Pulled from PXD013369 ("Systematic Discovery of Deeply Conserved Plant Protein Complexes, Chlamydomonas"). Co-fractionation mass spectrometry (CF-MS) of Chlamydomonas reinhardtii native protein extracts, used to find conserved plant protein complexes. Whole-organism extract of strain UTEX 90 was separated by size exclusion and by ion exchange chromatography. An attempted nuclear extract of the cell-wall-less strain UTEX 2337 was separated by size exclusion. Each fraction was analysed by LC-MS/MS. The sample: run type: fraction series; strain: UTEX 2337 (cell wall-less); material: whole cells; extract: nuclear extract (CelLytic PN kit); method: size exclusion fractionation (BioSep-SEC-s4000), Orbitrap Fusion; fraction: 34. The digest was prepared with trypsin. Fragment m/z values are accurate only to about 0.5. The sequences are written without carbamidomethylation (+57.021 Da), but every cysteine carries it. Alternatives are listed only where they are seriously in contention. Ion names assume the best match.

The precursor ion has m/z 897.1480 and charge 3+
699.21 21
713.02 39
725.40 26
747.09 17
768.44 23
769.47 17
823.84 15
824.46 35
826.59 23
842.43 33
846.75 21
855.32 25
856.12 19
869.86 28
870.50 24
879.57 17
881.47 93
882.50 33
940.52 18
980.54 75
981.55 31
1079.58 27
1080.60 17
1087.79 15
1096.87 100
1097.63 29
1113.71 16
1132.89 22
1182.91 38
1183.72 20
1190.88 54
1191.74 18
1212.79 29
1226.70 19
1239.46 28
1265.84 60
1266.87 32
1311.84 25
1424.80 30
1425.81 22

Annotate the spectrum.
y6: 725.40
y7: 824.46
y8: 881.47
y9: 980.54
y10: 1079.58
y11: 1226.70
y13: 1424.80
y13++: 713.02
y19+++: 699.21
y20++: 1096.87
y22++: 1182.91
y23++: 1239.46
b12: 1265.84
b23++: 1190.88
y20-H2O++: 1087.79
b16-H2O++: 846.75
y8 isotope: 882.50
y9 isotope: 981.55
y10 isotope: 1080.60
b12 isotope: 1266.87
y13 isotope: 1425.81

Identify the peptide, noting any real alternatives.
VLITAPAKDKDIPTFVVGVNEGDYK
Estimated confidence: secure
Runners-up: none in contention

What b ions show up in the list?
b12 and b23.